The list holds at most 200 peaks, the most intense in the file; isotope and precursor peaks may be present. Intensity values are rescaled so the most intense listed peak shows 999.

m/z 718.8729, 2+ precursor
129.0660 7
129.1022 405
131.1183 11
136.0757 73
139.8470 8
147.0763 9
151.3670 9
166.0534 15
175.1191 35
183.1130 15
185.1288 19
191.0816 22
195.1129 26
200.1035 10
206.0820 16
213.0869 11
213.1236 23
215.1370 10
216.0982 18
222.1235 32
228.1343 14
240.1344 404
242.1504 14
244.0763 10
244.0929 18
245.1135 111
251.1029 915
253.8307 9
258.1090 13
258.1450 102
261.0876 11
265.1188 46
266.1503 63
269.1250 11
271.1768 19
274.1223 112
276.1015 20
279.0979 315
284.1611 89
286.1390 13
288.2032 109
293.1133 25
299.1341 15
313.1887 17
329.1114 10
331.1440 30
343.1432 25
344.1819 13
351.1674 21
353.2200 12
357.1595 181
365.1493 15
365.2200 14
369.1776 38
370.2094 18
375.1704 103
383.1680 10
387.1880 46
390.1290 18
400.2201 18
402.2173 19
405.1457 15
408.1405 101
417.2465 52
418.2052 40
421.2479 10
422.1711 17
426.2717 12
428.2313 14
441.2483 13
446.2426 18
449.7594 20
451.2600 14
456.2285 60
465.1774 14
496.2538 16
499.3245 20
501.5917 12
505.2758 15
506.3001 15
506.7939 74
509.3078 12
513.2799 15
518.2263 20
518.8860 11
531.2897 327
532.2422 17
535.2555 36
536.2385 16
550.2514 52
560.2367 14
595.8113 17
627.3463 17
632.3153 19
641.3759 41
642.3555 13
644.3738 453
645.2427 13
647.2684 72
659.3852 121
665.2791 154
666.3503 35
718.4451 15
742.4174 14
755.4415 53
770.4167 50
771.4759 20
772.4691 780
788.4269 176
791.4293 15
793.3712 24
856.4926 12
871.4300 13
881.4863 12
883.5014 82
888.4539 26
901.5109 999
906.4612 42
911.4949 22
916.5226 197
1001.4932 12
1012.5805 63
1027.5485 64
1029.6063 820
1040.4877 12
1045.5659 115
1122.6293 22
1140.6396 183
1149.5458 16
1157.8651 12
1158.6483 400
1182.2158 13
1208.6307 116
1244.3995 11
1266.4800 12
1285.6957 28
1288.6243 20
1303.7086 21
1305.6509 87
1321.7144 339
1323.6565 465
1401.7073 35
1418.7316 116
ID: DYEKEKLNERL
Match confidence: 0.99
Modifications: none
Calculated mass: 1435.7307 Da
Error: +0.4 ppm
Matched intensity: 66%
Neutral mass: 1435.731 Da
Peptide ends: one end was not made by the enzyme
Order not fixed by the main ion series: none
Interpreted peaks:
| m/z | ion |
|---|---|
| 288.2032 | y2 |
| 417.2465 | y3 |
| 531.2897 | y4 |
| 644.3738 | y5 |
| 772.4691 | y6 |
| 901.5109 | y7 |
| 451.2600 | y7 2+ |
| 1029.6063 | y8 |
| 1158.6483 | y9 |
| 1321.7144 | y10 |
| 279.0979 | b2 |
| 408.1405 | b3 |
| 536.2385 | b4 |
| 665.2791 | b5 |
| 793.3712 | b6 |
| 906.4612 | b7 |
| 1149.5458 | b9 |
| 1305.6509 | b10 |
| 271.1768 | y2-NH3 |
| 400.2201 | y3-NH3 |
| 513.2799 | y4-H2O |
| 627.3463 | y5-NH3 |
| 755.4415 | y6-NH3 |
| 883.5014 | y7-H2O |
| 1012.5805 | y8-NH3 |
| 506.3001 | y8-H2O 2+ |
| 506.7939 | y8-NH3 2+ |
| 1140.6396 | y9-H2O |
| 1303.7086 | y10-H2O |
| 261.0876 | b2-H2O |
| 390.1290 | b3-H2O |
| 518.2263 | b4-H2O |
| 647.2684 | b5-H2O |
| 888.4539 | b7-H2O |
| 1288.6243 | b10-NH3 |
| 251.1029 | a2 |
| 216.0982 | internal NE-CO |
| 228.1343 | internal LN |
| 240.1344 | internal EK-H2O |
| 244.0929 | internal NE |
| 258.1450 | internal EK |
| 265.1188 | internal YE-CO |
| 293.1133 | internal YE |
| 369.1776 | internal EKE-H2O |
| 387.1880 | internal EKE |
| 499.3245 | internal KEKL |
| 550.2514 | internal YEKE |
| 136.0757 | Y immonium |

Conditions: The sample comes from Caenorhabditis elegans. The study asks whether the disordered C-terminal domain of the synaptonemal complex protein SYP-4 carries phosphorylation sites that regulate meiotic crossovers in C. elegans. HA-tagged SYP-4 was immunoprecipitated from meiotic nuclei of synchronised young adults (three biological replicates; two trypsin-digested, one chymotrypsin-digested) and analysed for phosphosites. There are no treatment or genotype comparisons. Digestion protease: chymotrypsin.